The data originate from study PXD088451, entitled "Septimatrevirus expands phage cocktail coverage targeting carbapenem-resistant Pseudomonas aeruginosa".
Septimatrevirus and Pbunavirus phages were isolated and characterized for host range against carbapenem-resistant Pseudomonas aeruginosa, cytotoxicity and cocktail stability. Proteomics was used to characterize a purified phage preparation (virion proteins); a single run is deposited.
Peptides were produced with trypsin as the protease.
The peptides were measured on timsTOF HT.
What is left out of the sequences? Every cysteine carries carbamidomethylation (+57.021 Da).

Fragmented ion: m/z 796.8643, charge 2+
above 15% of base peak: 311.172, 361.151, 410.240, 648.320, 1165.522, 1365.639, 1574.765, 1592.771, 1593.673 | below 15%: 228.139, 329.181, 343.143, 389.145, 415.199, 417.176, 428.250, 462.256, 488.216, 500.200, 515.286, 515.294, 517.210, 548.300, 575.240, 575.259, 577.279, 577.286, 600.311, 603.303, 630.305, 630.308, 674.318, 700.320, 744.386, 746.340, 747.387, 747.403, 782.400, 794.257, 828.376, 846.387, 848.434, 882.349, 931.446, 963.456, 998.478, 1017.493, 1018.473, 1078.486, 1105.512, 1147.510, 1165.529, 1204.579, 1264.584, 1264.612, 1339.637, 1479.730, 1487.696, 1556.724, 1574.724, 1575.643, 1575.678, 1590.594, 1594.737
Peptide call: AD(-h2o)GYVSSGYYGSGVTK
Reliability: 35%
Could also be: nothing close
Neutral mass: 1591.714 Da
Fragment assignments: y6 (548.30), y9 (931.45), y10 (1018.47), y11 (1105.51), y12 (1204.58), b4 (389.15), b5 (488.22), b6 (575.24), b9 (882.35), a4 (361.15)